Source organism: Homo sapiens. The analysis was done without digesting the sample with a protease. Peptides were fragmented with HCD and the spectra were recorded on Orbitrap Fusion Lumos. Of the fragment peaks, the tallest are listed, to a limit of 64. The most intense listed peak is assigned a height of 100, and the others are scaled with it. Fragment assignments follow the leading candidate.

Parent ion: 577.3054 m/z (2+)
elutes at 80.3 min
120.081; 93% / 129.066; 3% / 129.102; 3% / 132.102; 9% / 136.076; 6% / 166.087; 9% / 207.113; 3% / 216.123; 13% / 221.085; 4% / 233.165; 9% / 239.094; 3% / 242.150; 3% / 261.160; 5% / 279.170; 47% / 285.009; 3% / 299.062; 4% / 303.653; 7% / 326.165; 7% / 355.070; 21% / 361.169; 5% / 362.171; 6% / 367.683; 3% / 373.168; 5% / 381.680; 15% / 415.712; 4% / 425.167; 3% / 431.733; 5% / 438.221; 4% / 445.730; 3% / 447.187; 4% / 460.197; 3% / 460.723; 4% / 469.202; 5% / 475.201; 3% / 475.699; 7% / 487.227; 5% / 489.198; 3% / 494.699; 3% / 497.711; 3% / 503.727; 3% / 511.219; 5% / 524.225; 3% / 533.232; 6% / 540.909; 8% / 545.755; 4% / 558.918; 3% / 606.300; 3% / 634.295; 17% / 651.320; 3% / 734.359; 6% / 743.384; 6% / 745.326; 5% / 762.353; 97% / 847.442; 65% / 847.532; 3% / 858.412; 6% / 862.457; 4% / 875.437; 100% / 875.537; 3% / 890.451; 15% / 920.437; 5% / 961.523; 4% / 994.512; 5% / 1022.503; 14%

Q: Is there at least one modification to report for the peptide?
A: None.

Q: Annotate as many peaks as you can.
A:
m/z 875.437: b7
m/z 762.353: b6
m/z 120.081: F immonium
m/z 847.442: a7
m/z 279.170: y2
m/z 634.295: b5
m/z 381.680: b6(2+)
m/z 1022.503: b8
m/z 132.102: y1
m/z 734.359: a6
m/z 858.412: b7-NH3
m/z 994.512: a8
m/z 373.168: b6-NH3(2+)
m/z 745.326: b6-NH3
m/z 487.227: b4
m/z 261.160: y2-H2O
m/z 438.221: b7(2+)
m/z 242.150: int QI
m/z 606.300: a5

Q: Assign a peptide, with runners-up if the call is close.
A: NRESFQIFL - 0.99

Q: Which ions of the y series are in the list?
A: y1 and y2.

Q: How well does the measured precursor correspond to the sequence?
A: The m/z should be 577.3037 in theory, so the error is +3.0 ppm.

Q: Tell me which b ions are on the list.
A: b4, b5, b6, b7 and b8.

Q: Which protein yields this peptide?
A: Pre-mRNA-processing factor 40 homolog A (PRPF40A, O75400), residues 610 to 618.